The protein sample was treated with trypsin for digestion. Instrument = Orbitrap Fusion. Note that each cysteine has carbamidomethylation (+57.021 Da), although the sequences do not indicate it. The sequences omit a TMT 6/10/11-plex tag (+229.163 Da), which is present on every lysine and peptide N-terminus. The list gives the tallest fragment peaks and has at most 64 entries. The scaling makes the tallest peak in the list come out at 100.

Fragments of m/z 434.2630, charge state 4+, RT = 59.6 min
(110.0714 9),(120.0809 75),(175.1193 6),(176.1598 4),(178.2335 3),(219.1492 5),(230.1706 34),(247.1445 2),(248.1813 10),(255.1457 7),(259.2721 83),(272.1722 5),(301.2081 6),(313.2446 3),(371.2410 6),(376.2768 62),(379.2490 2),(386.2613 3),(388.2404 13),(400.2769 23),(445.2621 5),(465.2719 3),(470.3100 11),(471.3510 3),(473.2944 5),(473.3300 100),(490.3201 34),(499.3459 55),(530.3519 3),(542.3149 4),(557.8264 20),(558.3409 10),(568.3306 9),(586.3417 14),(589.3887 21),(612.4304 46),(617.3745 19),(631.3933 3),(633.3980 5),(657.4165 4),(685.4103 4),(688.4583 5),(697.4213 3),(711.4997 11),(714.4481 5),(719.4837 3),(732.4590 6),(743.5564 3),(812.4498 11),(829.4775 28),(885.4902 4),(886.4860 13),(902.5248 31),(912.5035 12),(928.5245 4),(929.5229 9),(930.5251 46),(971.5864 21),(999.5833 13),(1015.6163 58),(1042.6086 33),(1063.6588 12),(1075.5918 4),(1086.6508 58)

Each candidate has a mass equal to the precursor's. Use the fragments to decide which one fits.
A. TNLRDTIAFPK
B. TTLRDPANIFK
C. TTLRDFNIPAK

A, that is, TNLRDTIAFPK. Series b and y, matched ions: 8 for A, 1 for B and 1 for C.

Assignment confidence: almost certain, 99%
Fragment assignments:
* 376.2768 = y1 +K
* 473.3300 = y2 +P
* 445.2621 = b2 +TN
* 558.3409 = b3 +L
* 714.4481 = b4 +R
* 829.4775 = b5 +D
* 930.5251 = b6 +T
* 557.8264 = b8^2 +IA
* 697.4213 = b4-NH3
* 812.4498 = b5-NH3
* 530.3519 = a3
* 902.5248 = a6
* 120.0809 = immonium F
* 230.1706 = whole tag